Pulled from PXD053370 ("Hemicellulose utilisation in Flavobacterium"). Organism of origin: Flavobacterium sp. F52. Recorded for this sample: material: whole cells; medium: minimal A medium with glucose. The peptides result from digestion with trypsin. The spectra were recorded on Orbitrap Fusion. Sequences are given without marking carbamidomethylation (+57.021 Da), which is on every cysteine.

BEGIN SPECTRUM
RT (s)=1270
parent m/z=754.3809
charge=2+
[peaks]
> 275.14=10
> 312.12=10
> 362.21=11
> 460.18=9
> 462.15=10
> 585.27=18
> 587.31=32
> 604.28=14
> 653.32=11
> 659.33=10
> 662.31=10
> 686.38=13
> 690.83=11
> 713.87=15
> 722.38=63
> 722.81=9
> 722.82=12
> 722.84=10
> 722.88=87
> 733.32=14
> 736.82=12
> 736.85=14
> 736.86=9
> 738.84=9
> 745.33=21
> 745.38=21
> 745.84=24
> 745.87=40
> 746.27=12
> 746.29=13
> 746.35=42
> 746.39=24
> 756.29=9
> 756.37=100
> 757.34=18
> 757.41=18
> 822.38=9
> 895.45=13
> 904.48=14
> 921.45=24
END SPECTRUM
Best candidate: KNDM[+15.9949]VFAVGPAGTGK
Probability correct: 0.90
Alternatives: none in contention
PTMs: oxidation on M4; Elemental formula: C65H106N18O21S; Mass error: -1.9 ppm; Intensity explained: 33%; Observed mass: 1506.747 Da; Order not fixed by the main ion series: K1-V5, G9-A11, G12-K15
Annotation:
- 362.21: y4
- 587.31: y7
- 604.28: b5
- 686.38: y8
- 722.38: prec-CH4SO 2+
- 733.32: b6-H2O
- 745.38: prec-H2O 2+
- 745.87: prec-NH3 2+
- 757.41: y9
- 822.38: b7
- 904.48: y10
- 921.45: b8